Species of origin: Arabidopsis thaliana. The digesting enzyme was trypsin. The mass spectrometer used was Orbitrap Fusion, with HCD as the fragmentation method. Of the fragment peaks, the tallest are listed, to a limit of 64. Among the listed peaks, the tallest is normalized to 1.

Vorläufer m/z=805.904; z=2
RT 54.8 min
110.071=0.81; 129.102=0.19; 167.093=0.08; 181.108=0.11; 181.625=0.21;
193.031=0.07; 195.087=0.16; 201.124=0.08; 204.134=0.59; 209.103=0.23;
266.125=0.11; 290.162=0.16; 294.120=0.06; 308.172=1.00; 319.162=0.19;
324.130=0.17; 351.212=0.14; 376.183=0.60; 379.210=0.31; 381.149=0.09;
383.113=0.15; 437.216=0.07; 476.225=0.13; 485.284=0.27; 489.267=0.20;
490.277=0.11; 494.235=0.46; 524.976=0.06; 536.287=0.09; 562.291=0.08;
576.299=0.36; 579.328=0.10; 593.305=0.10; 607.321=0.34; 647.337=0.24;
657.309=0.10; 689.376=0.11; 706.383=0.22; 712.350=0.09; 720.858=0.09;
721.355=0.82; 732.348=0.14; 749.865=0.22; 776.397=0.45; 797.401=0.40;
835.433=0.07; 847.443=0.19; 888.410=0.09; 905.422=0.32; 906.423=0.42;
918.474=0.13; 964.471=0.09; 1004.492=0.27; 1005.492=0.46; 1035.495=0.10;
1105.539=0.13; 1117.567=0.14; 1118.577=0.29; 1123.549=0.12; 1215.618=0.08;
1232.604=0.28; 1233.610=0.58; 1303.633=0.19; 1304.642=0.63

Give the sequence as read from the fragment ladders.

The 2+ precursor ion, m/z 805.904, has neutral mass 1609.793 Da.

The y series goes from the C-terminus, and its starting value is water plus a proton (19.018):
y2 204.134: +185.116 = maybe G + K; order not shown
y3 319.162: +115.028 = D
y4 376.183: +57.021 = G
y5 489.267: +113.084 = L/I
y6 576.299: +87.032 = S
y7 647.337: +71.038 = A
y9 905.422: +258.085 = tentatively E + E
y10 1004.492: +99.070 = V
y11 1117.567: +113.075 = L/I
y12 1232.604: +115.037 = D
y13 1303.633: +71.029 = A
Difference between MH+ and the last y ion: 307.17 = a gap that this step does not resolve

In the b series, reading runs from the N-terminus and begins at a proton (1.007):
b ion 308.172: +307.165 = a gap that this step does not resolve
b ion 379.210: +71.038 = A
b ion 494.235: +115.025 = D
b ion 607.321: +113.086 = L/I
b ion 706.383: +99.062 = V
b ion 835.433: +129.050 = E
b ion 964.471: +129.038 = E

Sequence with mass gaps: [307.165]ADLVEEASLGD[185.116]. L stands for leucine or isoleucine, which have the same mass.

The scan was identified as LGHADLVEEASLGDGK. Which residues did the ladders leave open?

- LGH: calculated 307.164, observed 307.165
- GK: calculated 185.116, observed 185.116
Total: 1609.795 Da calculated, 1609.793 Da from the precursor.

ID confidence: very high, 99%
Annotation: imm H (110.07), y1-H2O (129.10), int. GH-CO (167.09), int. HA-CO (181.11), int. GH (195.09), int. SL (201.12), y2 (204.13), int. HA (209.10), int. GHA (266.13), b3-H2O (290.16), b3 (308.17), y3 (319.16), int. HAD (324.13), a4 (351.21), y4 (376.18), b4 (379.21), int. HADL (437.22), b5-H2O (476.23), y5 (489.27), b5 (494.24), y6 (576.30), a6 (579.33), b6 (607.32), y7 (647.34), b7 (706.38), y14(2+) (720.86), parent-NH3(2+) (797.40), b8 (835.43), y9 (905.42), b9 (964.47), y10 (1004.49), y11 (1117.57), y12 (1232.60), y13 (1303.63)